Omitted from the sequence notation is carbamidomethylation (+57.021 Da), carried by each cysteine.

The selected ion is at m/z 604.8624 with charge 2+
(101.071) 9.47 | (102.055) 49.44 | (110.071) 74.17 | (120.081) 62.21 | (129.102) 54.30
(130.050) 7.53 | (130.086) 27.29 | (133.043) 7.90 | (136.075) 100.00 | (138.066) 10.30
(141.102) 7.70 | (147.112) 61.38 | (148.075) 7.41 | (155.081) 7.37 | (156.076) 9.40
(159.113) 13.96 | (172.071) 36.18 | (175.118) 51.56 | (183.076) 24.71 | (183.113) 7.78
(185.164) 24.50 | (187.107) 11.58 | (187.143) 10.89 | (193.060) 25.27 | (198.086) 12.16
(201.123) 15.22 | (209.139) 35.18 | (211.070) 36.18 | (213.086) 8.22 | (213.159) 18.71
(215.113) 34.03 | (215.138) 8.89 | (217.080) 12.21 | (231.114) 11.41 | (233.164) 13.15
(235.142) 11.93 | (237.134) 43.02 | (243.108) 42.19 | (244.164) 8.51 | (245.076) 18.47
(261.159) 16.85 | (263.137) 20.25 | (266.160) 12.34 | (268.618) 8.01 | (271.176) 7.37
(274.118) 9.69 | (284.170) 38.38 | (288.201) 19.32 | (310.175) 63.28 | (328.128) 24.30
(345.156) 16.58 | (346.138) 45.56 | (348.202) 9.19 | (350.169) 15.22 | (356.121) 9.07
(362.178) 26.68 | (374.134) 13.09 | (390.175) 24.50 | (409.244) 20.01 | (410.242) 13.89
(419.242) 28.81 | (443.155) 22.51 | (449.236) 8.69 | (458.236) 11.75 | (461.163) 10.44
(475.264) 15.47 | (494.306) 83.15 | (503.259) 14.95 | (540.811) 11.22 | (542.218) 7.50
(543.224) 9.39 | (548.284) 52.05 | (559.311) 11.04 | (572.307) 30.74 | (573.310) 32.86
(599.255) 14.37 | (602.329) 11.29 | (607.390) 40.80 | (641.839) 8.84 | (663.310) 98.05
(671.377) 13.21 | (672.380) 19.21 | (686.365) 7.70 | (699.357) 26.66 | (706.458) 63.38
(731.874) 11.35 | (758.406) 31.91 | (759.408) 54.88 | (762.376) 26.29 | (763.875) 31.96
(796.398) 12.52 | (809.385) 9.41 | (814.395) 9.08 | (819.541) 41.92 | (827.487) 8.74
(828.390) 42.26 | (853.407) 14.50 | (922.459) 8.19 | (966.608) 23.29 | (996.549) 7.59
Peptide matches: {"GGGAFLVLPLHK": "confident"}
PTMs: none
Monoisotopic mass: 1207.7077 Da
Explained intensity: 32%
Protein's organism: Homo sapiens
Observed mass: 1207.710 Da
Termini: one end was not made by the enzyme
Residues the ladder does not order: P9-L10
Interpreted peaks: y1 at 147.112, y2 at 284.170, y4 at 494.306, y5 at 607.390, y6 at 706.458, y7 at 819.541, y8 at 966.608, b3 at 172.071, b4 at 243.108, b5 at 390.175, b6 at 503.259, b7 at 602.329, y1-H2O at 129.102, y1-NH3 at 130.086, y2-H2O at 266.160, a4 at 215.113, a6 at 475.264, int. PLH at 348.202, H immonium at 110.071, F immonium at 120.081

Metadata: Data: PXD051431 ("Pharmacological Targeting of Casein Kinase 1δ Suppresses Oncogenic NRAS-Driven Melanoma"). The sample is from Homo sapiens. For digestion, trypsin was used. MS instrument: Q Exactive | fragmentation: HCD.